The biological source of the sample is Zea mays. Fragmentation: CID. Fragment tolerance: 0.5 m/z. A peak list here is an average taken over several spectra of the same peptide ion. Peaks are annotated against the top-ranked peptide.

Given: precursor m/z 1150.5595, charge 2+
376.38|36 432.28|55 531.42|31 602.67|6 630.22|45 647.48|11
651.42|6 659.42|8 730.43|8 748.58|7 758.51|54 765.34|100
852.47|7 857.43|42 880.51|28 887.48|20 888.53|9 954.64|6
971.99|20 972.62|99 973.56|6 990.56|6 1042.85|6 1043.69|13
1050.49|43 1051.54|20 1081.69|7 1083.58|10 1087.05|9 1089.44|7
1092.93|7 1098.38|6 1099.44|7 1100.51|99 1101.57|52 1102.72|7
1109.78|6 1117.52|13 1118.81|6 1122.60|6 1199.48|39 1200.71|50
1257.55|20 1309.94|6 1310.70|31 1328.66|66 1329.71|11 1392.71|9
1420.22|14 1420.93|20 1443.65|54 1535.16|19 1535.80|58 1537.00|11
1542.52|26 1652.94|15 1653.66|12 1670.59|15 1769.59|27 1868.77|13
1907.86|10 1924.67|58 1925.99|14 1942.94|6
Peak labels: y1 at 376.38, y3 at 651.42, y4 at 765.34, y5 at 880.51, y6 at 1043.69, y7 at 1100.51, y8 at 1199.48, y9 at 1328.66, y10 at 1443.65, y11 at 1542.52, y12 at 1670.59, y13 at 1769.59, y14 at 1868.77, b2 at 432.28, b3 at 531.42, b4 at 630.22, b5 at 758.51, b6 at 857.43, b7 at 972.62, b9 at 1200.71, b10 at 1257.55, b11 at 1420.93, b12 at 1535.80, b15 at 1924.67, y4-NH3 at 748.58, y12-NH3 at 1653.66, b7-H2O at 954.64, b15-NH3 at 1907.86, a5 at 730.43, a11 at 1392.71, b8-H2O or y7-NH3 at 1083.58, b7 iso1 at 973.56, y9 iso1 at 1329.71
Rank 1: [+229.1629]-SDVVQVDEVGYDNC[+57.0215]DK[+229.1629]
P(correct): 99%
Modifications: a TMT 6/10/11-plex tag on the N-terminus, carbamidomethylation on C14 and a TMT 6/10/11-plex tag on K16
Calculated mass: 2299.1044 Da
Intensity explained: 74%
Order not shown by the fragments: S1-D2, C14-D15